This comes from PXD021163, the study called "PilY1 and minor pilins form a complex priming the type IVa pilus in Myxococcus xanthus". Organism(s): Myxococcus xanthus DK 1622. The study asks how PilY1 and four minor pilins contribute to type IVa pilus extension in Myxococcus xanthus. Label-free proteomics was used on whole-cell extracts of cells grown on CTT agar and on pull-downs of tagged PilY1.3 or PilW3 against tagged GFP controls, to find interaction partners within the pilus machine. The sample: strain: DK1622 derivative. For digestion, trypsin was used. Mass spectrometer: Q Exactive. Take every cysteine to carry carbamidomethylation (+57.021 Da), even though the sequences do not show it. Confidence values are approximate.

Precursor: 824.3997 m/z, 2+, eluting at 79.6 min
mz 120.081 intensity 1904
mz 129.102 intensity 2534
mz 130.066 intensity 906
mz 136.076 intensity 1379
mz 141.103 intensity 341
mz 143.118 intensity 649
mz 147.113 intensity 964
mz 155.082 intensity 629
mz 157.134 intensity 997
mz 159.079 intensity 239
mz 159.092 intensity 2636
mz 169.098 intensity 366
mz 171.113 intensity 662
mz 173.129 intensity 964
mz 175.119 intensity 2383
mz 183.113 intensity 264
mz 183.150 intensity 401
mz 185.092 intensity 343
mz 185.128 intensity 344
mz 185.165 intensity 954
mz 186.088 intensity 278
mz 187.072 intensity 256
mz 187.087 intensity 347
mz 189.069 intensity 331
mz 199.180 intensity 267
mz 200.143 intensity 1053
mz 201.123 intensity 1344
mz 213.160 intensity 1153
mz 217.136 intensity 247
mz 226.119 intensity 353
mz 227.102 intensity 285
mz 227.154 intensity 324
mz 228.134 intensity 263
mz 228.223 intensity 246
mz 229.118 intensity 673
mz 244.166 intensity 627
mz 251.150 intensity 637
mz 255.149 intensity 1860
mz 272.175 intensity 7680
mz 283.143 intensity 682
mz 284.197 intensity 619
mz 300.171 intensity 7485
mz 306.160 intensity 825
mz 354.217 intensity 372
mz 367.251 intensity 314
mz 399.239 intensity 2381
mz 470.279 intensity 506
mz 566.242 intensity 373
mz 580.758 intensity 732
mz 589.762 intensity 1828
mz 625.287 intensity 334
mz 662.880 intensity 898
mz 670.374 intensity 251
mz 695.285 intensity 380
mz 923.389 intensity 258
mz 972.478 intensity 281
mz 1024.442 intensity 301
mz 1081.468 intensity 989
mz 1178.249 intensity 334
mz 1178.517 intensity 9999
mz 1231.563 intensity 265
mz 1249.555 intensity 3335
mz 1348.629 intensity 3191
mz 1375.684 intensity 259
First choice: WLVAPGTVEEMEMR
ID confidence: near certain
Mods: none; Elemental formula: C72H114N18O22S2; Calculated monoisotopic mass: 1646.7796 Da; Intensity explained: 73%; Protein: Molybdopterin biosynthesis protein (MXAN_4066, Q1D529); Protein's organism: Myxococcus xanthus
Matched peaks:
ion	m/z
y10	1178.517
a2	272.175
b2	300.171
y11	1249.555
y12	1348.629
imm W	159.092
y1	175.119
b3	399.239
y10²⁺	589.762
int(TV)	201.123
int(LV)	213.160
y9	1081.468
int(TV-CO)	173.129
int(LV-CO)	185.165
y2	306.160
y10-H2O²⁺	580.758
int(VE)	229.118
int(VA)	171.113
int(VA-CO)	143.118
int(PG)	155.082
int(LVA)	284.197
b4	470.279
y5	695.285
y4	566.242
int(AP)	169.098
int(APG)	226.119
int(AP-CO)	141.103
y11²⁺	625.287
y8	1024.442
int(TV-H2O)	183.113
y7	923.389